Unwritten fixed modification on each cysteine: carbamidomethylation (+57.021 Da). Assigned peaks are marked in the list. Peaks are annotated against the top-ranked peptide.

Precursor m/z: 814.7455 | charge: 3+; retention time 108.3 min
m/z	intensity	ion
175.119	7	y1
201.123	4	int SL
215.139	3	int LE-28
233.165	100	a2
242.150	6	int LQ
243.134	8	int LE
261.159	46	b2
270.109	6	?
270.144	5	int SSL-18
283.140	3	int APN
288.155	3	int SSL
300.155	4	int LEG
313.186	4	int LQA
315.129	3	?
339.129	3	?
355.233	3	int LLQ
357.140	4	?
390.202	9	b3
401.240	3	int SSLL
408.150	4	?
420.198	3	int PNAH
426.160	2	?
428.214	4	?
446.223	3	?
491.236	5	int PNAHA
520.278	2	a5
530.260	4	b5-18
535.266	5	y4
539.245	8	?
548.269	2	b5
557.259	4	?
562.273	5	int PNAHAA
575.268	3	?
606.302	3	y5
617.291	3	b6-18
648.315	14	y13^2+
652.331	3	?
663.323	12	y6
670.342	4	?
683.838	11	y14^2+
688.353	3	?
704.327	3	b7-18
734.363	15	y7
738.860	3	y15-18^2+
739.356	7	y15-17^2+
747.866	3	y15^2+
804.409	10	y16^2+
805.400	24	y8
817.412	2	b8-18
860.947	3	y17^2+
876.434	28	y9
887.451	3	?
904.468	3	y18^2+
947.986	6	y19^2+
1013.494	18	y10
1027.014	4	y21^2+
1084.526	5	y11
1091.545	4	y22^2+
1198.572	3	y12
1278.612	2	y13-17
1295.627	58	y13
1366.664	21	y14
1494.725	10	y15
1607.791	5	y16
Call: FLEGTSSLLQAPNAHAAAGASCLR (confidence 0.99)
Molecular formula: C104H168N32O34S
Share of listed intensity explained: 90%
Taxon: Leishmania tarentolae
Observed mass: 2441.215 Da

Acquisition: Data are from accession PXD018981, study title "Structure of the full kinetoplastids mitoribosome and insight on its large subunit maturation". Species in the dataset: Leishmania tarentolae and Trypanosoma cruzi cruzi. Enzyme: trypsin. The spectra come from Q Exactive, and fragmentation was by HCD.